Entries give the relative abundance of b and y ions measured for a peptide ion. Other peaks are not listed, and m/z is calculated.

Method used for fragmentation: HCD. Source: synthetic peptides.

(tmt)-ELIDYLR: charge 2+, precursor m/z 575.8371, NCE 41
175.119 | 59 "y1"
288.203 | 5 "y2"
359.213 | 30 "b1"
451.266 | 64 "y3"
472.297 | 29 "b2"
566.293 | 5 "y4"
585.381 | 15 "b3"
679.377 | 5 "y5"
700.408 | 100 "b4"
792.461 | 12 "y6"
863.471 | 14 "b5"

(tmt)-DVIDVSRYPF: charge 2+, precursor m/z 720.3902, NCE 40
166.086 | 2 "y1"
263.139 | 73 "y2"
345.197 | 76 "b1"
426.202 | 8 "y3"
442.219 | 1 "y7++"
444.266 | 39 "b2"
507.793 | 37 "b7++"
557.350 | 25 "b3"
582.303 | 5 "y4"
589.324 | 4 "b8++"
637.851 | 3 "b9++"
669.336 | 6 "y5"
672.377 | 100 "b4"
768.404 | 45 "y6"
771.445 | 22 "b5"
858.477 | 12 "b6"
883.431 | 6 "y7"
996.515 | 7 "y8"
1095.583 | 15 "y9"

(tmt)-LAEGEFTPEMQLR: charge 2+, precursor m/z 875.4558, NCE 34
175.119 | 75 "y1"
288.203 | 13 "y2"
343.254 | 100 "b1"
414.291 | 57 "b2"
416.262 | 14 "y3"
543.334 | 59 "b3"
547.302 | 56 "y4"
729.398 | 60 "b5"
773.397 | 45 "y6"
876.466 | 56 "b6"
977.514 | 71 "b7"
1021.514 | 28 "y8"
1203.609 | 18 "b9"
1207.578 | 31 "y10"
1336.620 | 17 "y11"
1407.657 | 35 "y12"
1575.793 | 8 "b12"

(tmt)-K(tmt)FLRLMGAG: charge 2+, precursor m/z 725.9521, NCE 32
147.076 | 8 "y2"
204.098 | 6 "y3"
335.138 | 8 "y4"
359.207 | 7 "y7++"
502.344 | 100 "b4++"
558.887 | 20 "b5++"
587.428 | 50 "b1"
604.324 | 25 "y6"
624.407 | 57 "b6++"
652.917 | 51 "b7++"
688.436 | 95 "b8++"
734.497 | 14 "b2"
847.581 | 11 "b3"
864.476 | 35 "y8"

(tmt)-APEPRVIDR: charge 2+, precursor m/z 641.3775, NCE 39
175.119 | 100 "y1"
290.146 | 3 "y2"
301.207 | 42 "b1"
378.230 | 9 "y6++"
390.732 | 5 "b5++"
398.260 | 2 "b2"
403.230 | 1 "y3"
440.266 | 2 "b6++"
491.277 | 6 "y8++"
496.808 | 2 "b7++"
502.298 | 3 "y4"
527.303 | 51 "b3"
554.322 | 71 "b8++"
624.355 | 19 "b4"
755.452 | 6 "y6"
780.457 | 2 "b5"
981.548 | 3 "y8"
1107.636 | 32 "b8"

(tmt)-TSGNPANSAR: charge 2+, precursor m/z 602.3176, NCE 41
175.119 | 50 "y1"
246.156 | 7 "y2"
331.218 | 16 "b1"
333.188 | 3 "y3"
418.250 | 4 "b2"
447.231 | 2 "y4"
475.271 | 12 "b3"
589.314 | 100 "b4"
615.321 | 22 "y6"
686.367 | 7 "b5"
757.404 | 17 "b6"
786.385 | 11 "y8"
871.447 | 10 "b7"
873.417 | 25 "y9"
958.479 | 3 "b8"

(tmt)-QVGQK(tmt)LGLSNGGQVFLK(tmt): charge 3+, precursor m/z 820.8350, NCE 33
358.229 | 50 "b1"
376.276 | 70 "y1"
457.297 | 30 "b2"
489.360 | 50 "y2"
500.321 | 30 "b5++"
514.319 | 10 "b3"
556.863 | 40 "b6++"
585.374 | 40 "b7++"
636.428 | 90 "y3"
641.916 | 70 "b8++"
685.432 | 40 "b9++"
735.497 | 40 "y4"
742.453 | 50 "b10++"
770.964 | 30 "b11++"
799.475 | 70 "b12++"
863.504 | 100 "b13++"
913.038 | 70 "b14++"
920.577 | 20 "y6"
974.093 | 10 "y14++"
986.573 | 50 "b15++"
1002.604 | 50 "y15++"
1043.115 | 20 "b16++"
1052.138 | 40 "y16++"
1091.641 | 20 "y8"
1178.673 | 30 "y9"

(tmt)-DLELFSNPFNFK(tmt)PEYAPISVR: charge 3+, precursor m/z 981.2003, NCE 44
175.119 | 25 "y1"
274.187 | 4 "y2"
345.197 | 71 "b1"
361.219 | 5 "y3"
458.281 | 30 "b2"
571.356 | 14 "y5"
587.324 | 100 "b3"
642.393 | 7 "y6"
694.909 | 1 "y10++"
700.408 | 52 "b4"
805.457 | 14 "y7"
847.476 | 19 "b5"
934.499 | 12 "y8"
947.525 | 1 "y14++"
1004.551 | 1 "b13++"
1031.552 | 29 "y9"
1048.551 | 11 "b7"
1388.810 | 2 "y10"
1535.878 | 1 "y11"
1649.921 | 1 "y12"